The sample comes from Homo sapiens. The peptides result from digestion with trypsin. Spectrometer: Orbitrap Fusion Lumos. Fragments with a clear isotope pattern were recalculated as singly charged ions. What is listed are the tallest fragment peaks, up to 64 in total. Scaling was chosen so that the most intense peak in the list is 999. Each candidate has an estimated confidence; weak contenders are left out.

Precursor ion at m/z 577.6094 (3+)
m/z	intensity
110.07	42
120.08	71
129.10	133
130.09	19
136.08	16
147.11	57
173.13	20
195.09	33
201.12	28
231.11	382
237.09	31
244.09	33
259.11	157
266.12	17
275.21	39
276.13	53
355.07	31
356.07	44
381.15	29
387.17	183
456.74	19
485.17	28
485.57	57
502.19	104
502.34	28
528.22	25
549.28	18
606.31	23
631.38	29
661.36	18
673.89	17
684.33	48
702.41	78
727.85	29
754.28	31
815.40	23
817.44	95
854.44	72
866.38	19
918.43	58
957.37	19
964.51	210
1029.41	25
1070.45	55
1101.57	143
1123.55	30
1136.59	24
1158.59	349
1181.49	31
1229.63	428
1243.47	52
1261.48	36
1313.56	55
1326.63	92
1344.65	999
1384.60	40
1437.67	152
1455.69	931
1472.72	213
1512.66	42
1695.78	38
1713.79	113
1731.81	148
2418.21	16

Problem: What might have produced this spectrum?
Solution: (-17.03)-QFQDAGHFDAENIKK (very strong)

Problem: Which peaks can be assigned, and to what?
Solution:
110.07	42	immonium H
120.08	71	immonium F
129.10	133	y1-H2O+
130.09	19	y1-NH3+
136.08	16	none
147.11	57	y1+
173.13	20	none
195.09	33	internal GH
201.12	28	none
231.11	382	a2+
237.09	31	none
244.09	33	internal QD
259.11	157	b2+
266.12	17	internal AGH
275.21	39	y2+
276.13	53	internal FQ
355.07	31	none
356.07	44	none
381.15	29	internal DAGH
387.17	183	b3+
456.74	19	none
485.17	28	b4-NH3+
485.57	57	none
502.19	104	b4+
502.34	28	y4+
528.22	25	none
549.28	18	none
606.31	23	y11-H2O++
631.38	29	y5+
661.36	18	none
673.89	17	none
684.33	48	none
702.41	78	y6+
727.85	29	y13-H2O++
754.28	31	none
815.40	23	none
817.44	95	y7+
854.44	72	none
866.38	19	none
918.43	58	none
957.37	19	none
964.51	210	y8+
1029.41	25	b9+
1070.45	55	none
1101.57	143	y9+
1123.55	30	none
1136.59	24	none
1158.59	349	y10+
1181.49	31	none
1229.63	428	y11+
1243.47	52	none
1261.48	36	none
1313.56	55	none
1326.63	92	none
1344.65	999	y12+
1384.60	40	none
1437.67	152	none
1455.69	931	y13-NH3+
1472.72	213	y13+
1512.66	42	none
1695.78	38	none
1713.79	113	none
1731.81	148	none
2418.21	16	none

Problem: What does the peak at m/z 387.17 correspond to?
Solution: The signal at m/z 387.17 corresponds to b3+, namely the first 3 residues (QFQ), charge 1+.

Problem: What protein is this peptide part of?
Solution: Spectrin alpha chain, non-erythrocytic 1 (SPTAN1, Q13813), residues 743 to 757.

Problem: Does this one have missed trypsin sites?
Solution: It contains 1, located after K14.